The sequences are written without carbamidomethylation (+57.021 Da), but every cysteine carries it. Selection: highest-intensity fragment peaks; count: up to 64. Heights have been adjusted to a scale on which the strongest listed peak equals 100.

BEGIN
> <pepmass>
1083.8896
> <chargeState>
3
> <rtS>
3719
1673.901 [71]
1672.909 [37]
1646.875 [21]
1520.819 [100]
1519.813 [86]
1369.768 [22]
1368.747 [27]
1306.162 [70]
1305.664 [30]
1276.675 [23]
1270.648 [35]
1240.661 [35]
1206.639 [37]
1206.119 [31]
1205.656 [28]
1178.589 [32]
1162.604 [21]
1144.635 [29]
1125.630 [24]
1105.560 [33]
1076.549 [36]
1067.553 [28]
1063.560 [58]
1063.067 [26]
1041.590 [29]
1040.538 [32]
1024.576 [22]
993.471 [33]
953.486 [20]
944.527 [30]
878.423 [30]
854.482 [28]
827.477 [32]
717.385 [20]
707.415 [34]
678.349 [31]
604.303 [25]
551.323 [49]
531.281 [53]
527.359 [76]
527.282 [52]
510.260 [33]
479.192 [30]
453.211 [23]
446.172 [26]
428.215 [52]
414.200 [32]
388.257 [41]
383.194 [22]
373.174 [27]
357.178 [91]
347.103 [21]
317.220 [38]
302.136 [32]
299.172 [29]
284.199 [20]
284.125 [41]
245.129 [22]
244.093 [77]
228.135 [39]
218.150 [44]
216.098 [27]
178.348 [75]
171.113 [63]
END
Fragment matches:
- 218.15: y2
- 317.22: y3
- 388.26: y4
- 551.32: y5
- 707.42: y7
- 854.48: y8
- 1024.58: y10
- 1125.63: y11
- 1240.66: y12
- 1368.75: y13
- 1105.56: y20^2
- 1305.66: y24^2
- 171.11: b2
- 284.20: b3
- 527.28: b5
- 510.26: b5-NH3
- 299.17: int(AIN)
- 357.18: int(INE)
- 428.22: int(AINE)
- 1306.16: y24^2 M+1
Peptide call: VAINEIAESIMAFNTNYKDTGLFGVYAVAK 0.99
Modified residues: none
Monoisotopic mass: 3248.6428 Da
Precursor error: +1.3 ppm
Backbone bonds with an ion: 15 of 29
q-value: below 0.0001

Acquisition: Organism: Arabidopsis thaliana. Sample details: material: whole seedlings; time: 11 days old. Digestion enzyme: trypsin. Measured on Orbitrap Fusion Lumos (HCD).